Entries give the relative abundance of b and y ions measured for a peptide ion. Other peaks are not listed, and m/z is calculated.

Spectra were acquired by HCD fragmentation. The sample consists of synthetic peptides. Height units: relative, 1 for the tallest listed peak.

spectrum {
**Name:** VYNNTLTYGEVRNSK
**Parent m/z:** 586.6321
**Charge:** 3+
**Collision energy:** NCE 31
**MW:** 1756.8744
# Mass,rel_int,label
147.113,0.05,y1
234.145,0.03,y2
263.139,0.27,b2
302.182,0.02,y5(2+)
348.188,0.03,y3
377.182,0.04,b3
395.214,0.04,y7(2+)
476.746,0.10,y8(2+)
491.225,0.02,b4
504.289,0.08,y4
527.270,0.21,y9(2+)
583.812,0.25,y10(2+)
592.273,0.03,b5
603.357,0.13,y5
634.336,0.23,y11(2+)
691.357,0.31,y12(2+)
732.400,0.06,y6
748.379,1.00,y13(2+)
789.421,0.34,y7
806.392,0.02,b14(2+)
829.910,0.50,y14(2+)
952.485,0.31,y8
1053.532,0.45,y9
1166.616,0.16,y10
1267.664,0.06,y11
}

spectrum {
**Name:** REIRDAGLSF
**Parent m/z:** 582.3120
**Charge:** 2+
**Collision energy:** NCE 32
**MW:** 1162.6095
# Mass,rel_int,label
166.086,0.33,y1
253.118,0.50,y2
335.685,1.00,b5(2+)
456.257,0.17,b8(2+)
499.773,0.33,b9(2+)
878.473,0.17,y8
}

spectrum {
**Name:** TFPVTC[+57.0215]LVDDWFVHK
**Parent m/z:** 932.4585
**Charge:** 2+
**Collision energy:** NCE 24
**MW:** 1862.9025
# Mass,rel_int,label
249.123,0.06,b2
284.172,0.08,y2
346.176,0.06,b3
530.309,0.04,y4
546.292,0.04,b5
710.340,0.07,y11(2+)
716.388,0.06,y5
808.401,1.00,y13(2+)
831.415,0.06,y6
946.442,0.08,y7
1045.510,0.07,y8
1318.625,0.05,y10
1419.673,0.07,y11
1615.794,0.08,y13
}

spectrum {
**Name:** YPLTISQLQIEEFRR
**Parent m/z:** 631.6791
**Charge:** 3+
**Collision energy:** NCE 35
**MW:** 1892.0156
# Mass,rel_int,label
175.119,0.08,y1
261.123,0.09,b2
374.207,0.02,b3
475.255,0.02,b4
478.288,0.03,y3
489.262,0.01,y7(2+)
545.804,0.04,y8(2+)
607.331,0.03,y4
609.833,0.04,y9(2+)
653.349,0.33,y10(2+)
709.891,0.29,y11(2+)
736.374,0.01,y5
760.415,1.00,y12(2+)
816.957,0.72,y13(2+)
865.483,0.25,y14(2+)
977.516,0.02,y7
1090.600,0.02,y8
1305.691,0.02,y10
}

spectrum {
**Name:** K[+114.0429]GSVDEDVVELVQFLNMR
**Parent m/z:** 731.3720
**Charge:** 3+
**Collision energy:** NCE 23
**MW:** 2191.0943
# Mass,rel_int,label
175.119,0.11,y1
306.159,0.13,y2
404.710,0.14,y6(2+)
420.202,0.62,y3
472.720,0.17,b8(2+)
510.787,0.11,y8(2+)
522.254,0.20,b9(2+)
533.286,0.39,y4
586.775,0.76,b10(2+)
643.317,0.94,b11(2+)
680.355,0.64,y5
692.851,0.58,b12(2+)
756.881,0.23,b13(2+)
808.413,1.00,y6
830.415,0.44,b14(2+)
886.957,0.16,b15(2+)
907.482,0.62,y7
944.432,0.42,b8
1009.499,0.09,b17(2+)
1020.566,0.21,y8
1043.500,0.19,b9
1172.543,0.28,b10
1285.627,0.16,b11
}

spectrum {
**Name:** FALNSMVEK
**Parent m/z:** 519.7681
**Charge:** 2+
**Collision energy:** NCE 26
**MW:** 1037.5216
# Mass,rel_int,label
147.113,0.06,y1
219.113,0.78,b2
276.155,0.07,y2
332.197,0.08,b3
375.224,0.06,y3
410.715,0.14,y7(2+)
446.240,0.04,b4
506.264,0.05,y4
593.296,0.19,y5
707.339,0.52,y6
820.423,1.00,y7
891.460,0.31,y8
}

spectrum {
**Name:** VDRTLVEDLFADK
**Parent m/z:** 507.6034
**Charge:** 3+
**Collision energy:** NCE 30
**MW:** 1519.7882
# Mass,rel_int,label
147.113,0.26,y1
236.629,0.02,b4(2+)
262.140,0.18,y2
293.171,0.03,b5(2+)
297.168,0.02,y5(2+)
333.177,0.33,y3
342.706,0.03,b6(2+)
371.204,0.02,b3
464.740,0.06,b8(2+)
472.251,0.11,b4
480.245,0.56,y4
585.336,1.00,b5
593.329,0.25,y5
630.335,0.10,b11(2+)
653.854,0.03,y11(2+)
684.404,0.42,b6
708.356,0.45,y6
711.367,0.19,y12(2+)
813.446,0.10,b7
837.399,0.48,y7
928.473,0.37,b8
936.467,0.08,y8
1041.557,0.03,b9
}

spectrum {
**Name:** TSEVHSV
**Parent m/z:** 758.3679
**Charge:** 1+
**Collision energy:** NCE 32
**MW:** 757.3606
# Mass,rel_int,label
189.087,0.06,b2
205.118,0.04,y2
318.130,0.30,b3
342.177,1.00,y3
417.198,0.12,b4
441.246,0.15,y4
554.257,0.54,b5
570.288,0.04,y5
641.289,0.31,b6
657.320,0.03,y6
}

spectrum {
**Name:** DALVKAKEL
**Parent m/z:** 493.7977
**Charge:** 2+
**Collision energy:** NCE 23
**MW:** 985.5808
# Mass,rel_int,label
132.102,0.14,y1
187.071,0.53,b2
261.145,0.13,y2
300.155,0.90,b3
344.224,0.11,y6(2+)
363.729,0.01,b7(2+)
389.239,0.08,y3
399.224,0.36,b4
400.766,0.96,y7(2+)
428.250,0.97,b8(2+)
436.284,0.56,y8(2+)
460.277,0.24,y4
527.319,0.02,b5
588.372,0.86,y5
598.356,0.17,b6
687.440,1.00,y6
726.451,0.32,b7
800.524,0.30,y7
855.493,0.13,b8
}

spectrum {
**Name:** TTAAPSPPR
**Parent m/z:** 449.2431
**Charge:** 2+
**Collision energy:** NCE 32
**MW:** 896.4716
# Mass,rel_int,label
203.103,0.13,b2
274.140,0.15,b3
277.158,0.20,y5(2+)
312.677,0.02,y6(2+)
345.177,0.05,b4
369.224,0.11,y3
456.257,0.07,y4
553.309,1.00,y5
624.346,0.22,y6
695.383,0.47,y7
796.431,0.02,y8
}

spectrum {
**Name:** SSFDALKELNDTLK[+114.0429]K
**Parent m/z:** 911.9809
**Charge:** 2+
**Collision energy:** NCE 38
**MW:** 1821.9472
# Mass,rel_int,label
147.113,0.22,y1
175.071,0.21,b2
389.251,1.00,y2
437.167,0.37,b4
502.335,0.25,y3
508.204,0.26,b5
603.382,0.20,y4
621.288,0.11,b6
718.409,0.12,y5
832.452,0.20,y6
878.425,0.23,b8
945.536,0.19,y7
1074.579,0.24,y8
1202.674,0.22,y9
}

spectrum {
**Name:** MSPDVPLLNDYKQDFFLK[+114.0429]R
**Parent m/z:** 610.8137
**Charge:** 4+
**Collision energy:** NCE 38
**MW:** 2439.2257
# Mass,rel_int,label
175.119,0.48,y1
219.080,0.26,b2
417.257,0.53,y2
431.159,0.11,b4
530.228,0.30,b5
530.341,0.81,y3
598.333,0.17,y8(2+)
627.281,0.07,b6
677.409,0.65,y4
679.864,0.23,y9(2+)
737.378,0.19,y10(2+)
740.365,0.12,b7
794.399,0.26,y11(2+)
824.478,0.64,y5
850.941,0.18,y12(2+)
907.483,0.20,y13(2+)
939.505,0.70,y6
956.010,0.39,y14(2+)
1005.544,0.07,y15(2+)
1067.563,1.00,y7
1195.658,0.28,y8
1358.722,0.15,y9
1473.749,0.11,y10
1587.791,0.05,y11
}

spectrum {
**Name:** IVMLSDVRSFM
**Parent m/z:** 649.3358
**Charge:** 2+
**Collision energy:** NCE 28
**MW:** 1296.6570
# Mass,rel_int,label
150.058,0.04,y1
213.160,0.77,b2
297.127,0.01,y2
344.200,0.33,b3
457.284,0.05,b4
477.739,0.02,y8(2+)
540.260,0.07,y4
543.260,0.12,y9(2+)
544.316,0.01,b5
592.794,0.02,y10(2+)
639.328,0.21,y5
659.343,0.01,b6
754.355,0.15,y6
841.387,0.73,y7
914.513,0.02,b8
954.471,0.45,y8
1001.545,0.02,b9
1085.512,1.00,y9
1148.613,0.03,b10
1184.580,0.09,y10
}

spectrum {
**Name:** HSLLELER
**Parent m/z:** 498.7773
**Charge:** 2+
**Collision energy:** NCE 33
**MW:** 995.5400
# Mass,rel_int,label
175.119,0.18,y1
225.098,0.41,b2
304.162,0.02,y2
338.182,0.06,b3
417.246,0.10,y3
451.266,0.03,b4
546.288,0.11,y4
580.309,0.05,b5
659.372,0.24,y5
693.393,0.02,b6
772.456,0.51,y6
822.436,0.02,b7
859.488,1.00,y7
}